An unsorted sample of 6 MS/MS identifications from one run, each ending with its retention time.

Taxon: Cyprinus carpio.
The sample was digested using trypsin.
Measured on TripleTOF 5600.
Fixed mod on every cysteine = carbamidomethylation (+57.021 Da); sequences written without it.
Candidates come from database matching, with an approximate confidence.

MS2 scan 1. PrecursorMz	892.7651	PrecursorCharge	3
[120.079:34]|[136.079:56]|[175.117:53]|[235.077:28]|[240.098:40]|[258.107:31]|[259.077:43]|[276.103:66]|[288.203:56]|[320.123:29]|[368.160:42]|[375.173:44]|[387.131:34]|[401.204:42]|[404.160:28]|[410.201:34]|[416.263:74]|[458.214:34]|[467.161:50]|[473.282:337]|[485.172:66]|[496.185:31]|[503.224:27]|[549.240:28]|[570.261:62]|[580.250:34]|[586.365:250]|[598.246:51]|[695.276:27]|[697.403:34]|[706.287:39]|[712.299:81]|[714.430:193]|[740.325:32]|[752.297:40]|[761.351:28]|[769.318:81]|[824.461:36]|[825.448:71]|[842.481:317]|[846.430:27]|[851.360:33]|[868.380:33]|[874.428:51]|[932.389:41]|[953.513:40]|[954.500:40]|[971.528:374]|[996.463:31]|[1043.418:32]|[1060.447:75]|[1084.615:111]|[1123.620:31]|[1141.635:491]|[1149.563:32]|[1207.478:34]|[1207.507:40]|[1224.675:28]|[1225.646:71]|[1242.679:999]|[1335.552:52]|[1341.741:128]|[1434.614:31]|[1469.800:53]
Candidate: YSSM[Oxidation]LNGYQM[Oxidation]QVTGLEQQLGQLR 99%
Peak assignments:
1242.679 y11
1141.635 y10
971.528 y8
473.282 y4
842.481 y7
586.365 y5
714.430 y6
1341.741 y12
1084.615 y9
712.299 b6
769.318 b7
1060.447 b9
416.263 y3
825.448 y7-NH3
1225.646 y11-NH3
276.103 int. QM[Oxidation]
485.172 b4
570.261 a5
288.203 y2
175.117 y1
1469.800 y13
1335.552 b11
598.246 b5
467.161 b4-H2O
375.173 int. M[Oxidation]LN
401.204 int. TGLE
932.389 b8
953.513 y8-H2O
240.098 int. EQ-H2O
752.297 b7-NH3
954.500 y16(2+)
697.403 y6-NH3
580.250 b5-H2O
1207.478 b10
868.380 b8-CH4SO
1043.418 b9-NH3
496.185 int. GYQM[Oxidation]
1434.614 b12
258.107 int. EQ
1123.620 y10-H2O
320.123 b3-H2O
235.077 int. SM[Oxidation]
404.160 int. QM[Oxidation]Q
1224.675 y11-H2O
695.276 b6-NH3
Eluted at 78.4 min

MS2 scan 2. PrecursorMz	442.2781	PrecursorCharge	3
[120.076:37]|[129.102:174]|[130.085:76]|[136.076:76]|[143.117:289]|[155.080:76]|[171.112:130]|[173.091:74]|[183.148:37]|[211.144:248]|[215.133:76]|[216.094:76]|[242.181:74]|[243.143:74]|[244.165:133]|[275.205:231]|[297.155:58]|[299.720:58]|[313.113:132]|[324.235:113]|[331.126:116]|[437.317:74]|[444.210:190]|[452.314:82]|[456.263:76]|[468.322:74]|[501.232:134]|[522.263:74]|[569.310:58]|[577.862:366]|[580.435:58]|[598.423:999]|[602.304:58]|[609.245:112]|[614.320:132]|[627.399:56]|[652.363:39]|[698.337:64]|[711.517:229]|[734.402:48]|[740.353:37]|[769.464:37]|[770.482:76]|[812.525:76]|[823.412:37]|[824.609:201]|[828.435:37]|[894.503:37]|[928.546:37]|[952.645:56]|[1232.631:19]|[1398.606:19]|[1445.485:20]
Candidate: AVDSQLLPLIKK 99%
Peak assignments:
598.423 y5
577.862 y10(2+)
143.117 a2
211.144 int. LP
275.205 y2
711.517 y6
824.609 y7
444.210 int. DSQL
129.102 y1-H2O
501.232 b5
313.113 int. DSQ-H2O
614.320 b6
171.112 b2
331.126 int. DSQ
130.085 y1-NH3
437.317 int. LLPL
468.322 y8-NH3(2+)
299.720 y5(2+)
627.399 y11(2+)
952.645 y8
Eluted at 45.4 min

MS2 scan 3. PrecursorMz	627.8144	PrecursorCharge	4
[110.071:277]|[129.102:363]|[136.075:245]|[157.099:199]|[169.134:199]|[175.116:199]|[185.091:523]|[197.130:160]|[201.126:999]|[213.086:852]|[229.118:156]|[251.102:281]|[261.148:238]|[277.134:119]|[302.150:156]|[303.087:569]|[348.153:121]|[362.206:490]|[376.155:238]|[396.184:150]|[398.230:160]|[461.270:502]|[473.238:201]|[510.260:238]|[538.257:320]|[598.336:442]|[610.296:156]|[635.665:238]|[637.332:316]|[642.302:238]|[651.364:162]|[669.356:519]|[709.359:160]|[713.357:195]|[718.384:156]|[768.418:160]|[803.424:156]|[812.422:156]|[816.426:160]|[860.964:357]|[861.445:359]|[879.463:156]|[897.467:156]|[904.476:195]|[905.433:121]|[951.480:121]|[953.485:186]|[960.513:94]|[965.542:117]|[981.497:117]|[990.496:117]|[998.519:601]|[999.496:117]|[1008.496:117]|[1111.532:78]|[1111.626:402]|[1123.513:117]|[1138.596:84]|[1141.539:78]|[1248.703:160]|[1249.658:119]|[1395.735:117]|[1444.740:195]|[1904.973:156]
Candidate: DIPDYPSPVEFHITEVAHVTNK 99%
Peak assignments:
201.126 a2
213.086 int. PD
998.519 y9
185.091 int. PS
669.356 y6
461.270 y4
362.206 y3
598.336 y5
1111.626 y10
129.102 y1-H2O
860.964 y15(2+)
110.071 imm(H)
136.075 imm(Y)
635.665 y17(3+)
473.238 int. PVEF
169.134 int. PV-CO
904.476 y16(2+)
651.364 y6-H2O
197.130 int. PV
229.118 b2
610.296 int. PVEFH
803.424 y14-H2O(2+)
812.422 y14(2+)
879.463 y8-H2O
897.467 y8
1904.973 y17
348.153 int. YPS
981.497 y9-NH3
1395.735 y12
Eluted at 66.9 min

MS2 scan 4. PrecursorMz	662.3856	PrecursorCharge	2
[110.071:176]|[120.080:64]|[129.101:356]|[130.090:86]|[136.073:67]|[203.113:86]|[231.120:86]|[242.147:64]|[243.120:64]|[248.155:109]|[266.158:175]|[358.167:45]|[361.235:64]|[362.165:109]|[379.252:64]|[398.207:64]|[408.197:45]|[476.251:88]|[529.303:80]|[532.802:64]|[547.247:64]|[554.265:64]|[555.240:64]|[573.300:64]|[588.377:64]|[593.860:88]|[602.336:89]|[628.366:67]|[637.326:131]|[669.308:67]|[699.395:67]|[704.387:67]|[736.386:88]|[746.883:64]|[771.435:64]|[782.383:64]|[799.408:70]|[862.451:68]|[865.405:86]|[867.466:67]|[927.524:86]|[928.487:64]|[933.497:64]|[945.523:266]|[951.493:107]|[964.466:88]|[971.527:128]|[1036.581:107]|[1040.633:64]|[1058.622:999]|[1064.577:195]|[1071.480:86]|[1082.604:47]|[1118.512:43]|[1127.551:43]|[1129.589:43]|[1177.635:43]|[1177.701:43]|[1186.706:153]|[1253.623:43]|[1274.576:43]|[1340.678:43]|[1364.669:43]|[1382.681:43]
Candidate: HKLEEVTNIIK 99%
Peak assignments:
1058.622 y9
945.523 y8
1064.577 b9
110.071 imm(H)
266.158 b2
1186.706 y10
637.326 b5
248.155 b2-H2O
951.493 b8
1036.581 a9
476.251 b8(2+)
593.860 y10(2+)
736.386 b6
927.524 y8-H2O
361.235 b3-H2O
379.252 b3
588.377 y5
928.487 y8-NH3
933.497 b8-H2O
1177.635 b10
Eluted at 33.2 min

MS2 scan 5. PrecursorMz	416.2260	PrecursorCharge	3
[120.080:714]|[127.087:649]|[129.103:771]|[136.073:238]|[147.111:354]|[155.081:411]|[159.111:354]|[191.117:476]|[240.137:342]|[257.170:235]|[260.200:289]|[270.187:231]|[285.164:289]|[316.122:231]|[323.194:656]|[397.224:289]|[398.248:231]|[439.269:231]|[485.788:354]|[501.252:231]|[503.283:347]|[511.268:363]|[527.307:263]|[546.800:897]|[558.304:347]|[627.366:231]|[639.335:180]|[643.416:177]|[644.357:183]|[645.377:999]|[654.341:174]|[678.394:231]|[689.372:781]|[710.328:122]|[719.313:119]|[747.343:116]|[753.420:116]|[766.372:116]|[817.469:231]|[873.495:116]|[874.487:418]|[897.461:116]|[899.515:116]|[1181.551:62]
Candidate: GPAFGKWENIK 99%
Peak assignments:
546.800 y9(2+)
689.372 y5
129.103 y1-H2O
120.080 imm(F)
127.087 a2
874.487 y7
155.081 b2
511.268 y8(2+)
147.111 y1
503.283 y4
558.304 b6
260.200 y2
817.469 y6
Eluted at 32.6 min

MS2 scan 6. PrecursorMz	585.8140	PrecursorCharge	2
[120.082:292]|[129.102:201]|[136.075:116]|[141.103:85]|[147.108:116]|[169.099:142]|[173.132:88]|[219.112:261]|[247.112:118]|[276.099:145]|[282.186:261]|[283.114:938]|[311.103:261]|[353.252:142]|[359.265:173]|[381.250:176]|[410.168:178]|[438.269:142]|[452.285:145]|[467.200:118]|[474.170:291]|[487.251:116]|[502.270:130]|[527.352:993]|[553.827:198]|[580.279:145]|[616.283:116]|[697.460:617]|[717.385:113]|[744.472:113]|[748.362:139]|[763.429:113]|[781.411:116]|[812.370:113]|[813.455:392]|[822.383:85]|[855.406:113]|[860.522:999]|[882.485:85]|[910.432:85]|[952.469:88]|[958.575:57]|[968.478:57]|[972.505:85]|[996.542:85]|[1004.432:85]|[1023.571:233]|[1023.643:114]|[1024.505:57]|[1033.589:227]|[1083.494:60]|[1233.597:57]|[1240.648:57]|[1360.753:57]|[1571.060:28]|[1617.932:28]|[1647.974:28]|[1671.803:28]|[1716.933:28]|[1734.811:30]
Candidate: M[Oxidation]YYGIPAIVK 99%
Peak assignments:
860.522 y8
527.352 y5
283.114 a2
697.460 y7
474.170 b3
311.103 b2
1023.571 y9
129.102 y1-H2O
410.168 b3-CH4SO
381.250 int. PAIV
359.265 y3
580.279 b5-CH4SO
169.099 int. PA
748.362 b7-CH4SO
136.075 imm(Y)
812.370 b7
141.103 int. PA-CO
1024.505 b9
Eluted at 51.9 min